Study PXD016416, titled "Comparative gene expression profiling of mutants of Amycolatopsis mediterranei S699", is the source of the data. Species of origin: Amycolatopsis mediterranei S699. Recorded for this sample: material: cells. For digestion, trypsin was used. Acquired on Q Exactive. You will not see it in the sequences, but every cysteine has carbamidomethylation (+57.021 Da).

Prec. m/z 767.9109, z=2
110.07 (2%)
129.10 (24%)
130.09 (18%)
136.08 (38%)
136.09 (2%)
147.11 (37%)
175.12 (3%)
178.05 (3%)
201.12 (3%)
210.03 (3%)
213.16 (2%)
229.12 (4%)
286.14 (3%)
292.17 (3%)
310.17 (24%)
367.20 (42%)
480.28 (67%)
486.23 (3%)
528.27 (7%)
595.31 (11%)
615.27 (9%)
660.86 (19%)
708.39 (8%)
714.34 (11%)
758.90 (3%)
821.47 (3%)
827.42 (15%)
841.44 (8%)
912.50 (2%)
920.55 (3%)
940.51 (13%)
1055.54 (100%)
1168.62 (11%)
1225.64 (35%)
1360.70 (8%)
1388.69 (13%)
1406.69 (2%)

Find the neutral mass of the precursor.
In daltons, 1533.807, from (m/z − 1.00728) × 2.

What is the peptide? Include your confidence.
VDRDEVLLDIGYK, probability 0.99

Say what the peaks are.
b(9)+: 1055.54
y(4)+: 480.28
y(3)+: 367.20
immonium Y: 136.08
y(1)+: 147.11
b(11)+: 1225.64
y(2)+: 310.17
y(1)-H2O+: 129.10
y(11)++: 660.86
y(1)-NH3+: 130.09
b(7)+: 827.42
b(8)+: 940.51
b(12)+: 1388.69
b(6)+: 714.34
y(5)+: 595.31
b(10)+: 1168.62
b(5)+: 615.27
y(6)+: 708.39
a(12)+: 1360.70
b(9)++: 528.27
int(EV): 229.12
y(7)+: 821.47
b(4)+: 486.23
parent-H2O++: 758.90
y(8)+: 920.55
int(DIG): 286.14
y(2)-H2O+: 292.17
int(EV-CO): 201.12
int(VL): 213.16